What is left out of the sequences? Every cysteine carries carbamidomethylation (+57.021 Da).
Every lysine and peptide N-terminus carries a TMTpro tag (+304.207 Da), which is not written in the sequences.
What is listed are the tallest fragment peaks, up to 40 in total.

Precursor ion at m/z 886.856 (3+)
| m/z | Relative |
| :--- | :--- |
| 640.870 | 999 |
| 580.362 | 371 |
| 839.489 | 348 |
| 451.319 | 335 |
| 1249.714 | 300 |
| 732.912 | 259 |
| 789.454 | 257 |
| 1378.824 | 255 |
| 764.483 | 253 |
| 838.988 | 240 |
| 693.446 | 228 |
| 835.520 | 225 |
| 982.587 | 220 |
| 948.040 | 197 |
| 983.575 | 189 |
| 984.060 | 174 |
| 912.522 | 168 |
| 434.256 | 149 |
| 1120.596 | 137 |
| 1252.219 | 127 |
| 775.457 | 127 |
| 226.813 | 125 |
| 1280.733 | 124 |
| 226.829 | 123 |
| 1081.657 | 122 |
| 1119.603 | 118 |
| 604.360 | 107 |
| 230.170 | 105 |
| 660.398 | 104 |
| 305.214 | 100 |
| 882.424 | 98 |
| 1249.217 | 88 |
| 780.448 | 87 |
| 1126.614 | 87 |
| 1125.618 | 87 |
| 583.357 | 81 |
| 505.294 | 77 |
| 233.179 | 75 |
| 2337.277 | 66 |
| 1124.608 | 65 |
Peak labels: y1 +K = 451.319, y2 +E = 580.362, y3 +I = 693.446, y4 +A = 764.483, y5 +A = 835.520, y6 +F = 982.587, y7 +V = 1081.657, y10 +PSI = 1378.824, b1 +E = 434.256, b2 +A = 505.294, b3 +V = 604.360, b5^2 +EK = 583.357, b6 +D = 1280.733, b6^2 = 640.870, b8^2 +PS = 732.912, b9^2 +I = 789.454, b10^2 +V = 838.988, b11^2 +F = 912.522, b12^2 +A = 948.040, b9-H2O^2 = 780.448, tag ion = 305.214, b10^2 M+1 = 839.489
Proposed peptide: EAVEKDPSIVFAAIEK (99%)
Modified residues: only the fixed ones
Calculated monoisotopic mass: 2657.5462 Da
Matched intensity: 70%
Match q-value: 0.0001
Protein: Disulfide interchange protein (Bd0789, Q6MPQ8)
Position in protein: 28-43
Species: Bdellovibrio bacteriovorus
Stretches of unproven order: E4-K5, P7-S8

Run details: Organism(s): Bdellovibrio bacteriovorus HD100. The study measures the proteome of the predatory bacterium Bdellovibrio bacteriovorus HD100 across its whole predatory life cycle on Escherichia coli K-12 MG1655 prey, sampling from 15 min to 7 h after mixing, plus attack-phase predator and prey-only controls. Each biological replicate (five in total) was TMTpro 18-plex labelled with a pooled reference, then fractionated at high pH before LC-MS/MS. Sample details: strain: HD100 and K-12 MG1655; material: cell pellet; genotype: wild type; medium: Ca/HEPES buffer. The peptides come from proteins digested with trypsin. The mass spectrometer used for acquisition was Orbitrap Fusion Lumos.